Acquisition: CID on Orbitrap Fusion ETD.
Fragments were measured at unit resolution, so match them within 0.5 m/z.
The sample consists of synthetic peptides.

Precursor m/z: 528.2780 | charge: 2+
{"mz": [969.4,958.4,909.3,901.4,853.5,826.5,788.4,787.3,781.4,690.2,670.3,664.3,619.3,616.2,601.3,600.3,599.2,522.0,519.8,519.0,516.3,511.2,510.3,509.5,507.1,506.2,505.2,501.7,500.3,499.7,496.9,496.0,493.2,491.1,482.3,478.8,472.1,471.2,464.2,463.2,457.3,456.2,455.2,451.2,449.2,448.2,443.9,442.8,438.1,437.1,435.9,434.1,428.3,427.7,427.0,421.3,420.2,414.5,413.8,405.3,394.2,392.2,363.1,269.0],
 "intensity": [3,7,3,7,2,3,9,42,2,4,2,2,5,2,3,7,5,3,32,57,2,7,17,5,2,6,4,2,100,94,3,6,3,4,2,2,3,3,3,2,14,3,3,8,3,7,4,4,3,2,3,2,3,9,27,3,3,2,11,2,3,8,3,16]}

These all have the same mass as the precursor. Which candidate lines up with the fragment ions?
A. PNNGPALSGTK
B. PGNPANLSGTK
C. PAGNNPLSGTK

B: PGNPANLSGTK. How many b and y ions match? 5 for A, 13 for B and 6 for C.

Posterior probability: 0.99
Fragment annotation:
269.0,b3
392.2,y4
451.2,y9^2
505.2,y5
519.0,parent-H2O^2
619.3,y6
664.3,b7
690.2,y7
787.3,y8
788.4,y8 isotope
901.4,y9
909.3,b10
958.4,y10